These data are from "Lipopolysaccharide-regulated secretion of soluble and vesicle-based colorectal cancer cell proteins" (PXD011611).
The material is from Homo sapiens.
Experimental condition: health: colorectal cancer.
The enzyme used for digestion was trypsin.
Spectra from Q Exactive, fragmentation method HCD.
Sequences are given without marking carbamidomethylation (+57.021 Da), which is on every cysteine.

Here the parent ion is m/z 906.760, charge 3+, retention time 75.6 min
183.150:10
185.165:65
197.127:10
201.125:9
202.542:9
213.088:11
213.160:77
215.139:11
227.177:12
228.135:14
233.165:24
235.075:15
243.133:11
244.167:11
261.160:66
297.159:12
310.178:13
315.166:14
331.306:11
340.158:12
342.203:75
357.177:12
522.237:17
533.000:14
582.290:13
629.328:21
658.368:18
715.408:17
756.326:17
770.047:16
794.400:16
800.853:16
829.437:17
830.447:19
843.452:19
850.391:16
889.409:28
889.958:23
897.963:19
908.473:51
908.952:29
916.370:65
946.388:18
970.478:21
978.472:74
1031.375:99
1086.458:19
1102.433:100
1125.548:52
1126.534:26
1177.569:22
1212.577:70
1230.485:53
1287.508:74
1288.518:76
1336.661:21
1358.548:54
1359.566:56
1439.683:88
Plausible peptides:
1. VIEINPYLLGTM(+15.99)AGGAADCSFW(+31.99)ER 40%
2. something else 60%
Precursor neutral mass: 2717.258 Da
Assigned peaks: 185.165: a2; 213.160: b2; 342.203: b3; 357.177: internal EIN; 522.237: y3; 756.326: y5; 829.437: b7; 916.370: y6; 1031.375: y7; 1102.433: y8; 1230.485: y10; 1287.508: y11; 1288.518: y11 isotope; 1358.548: y12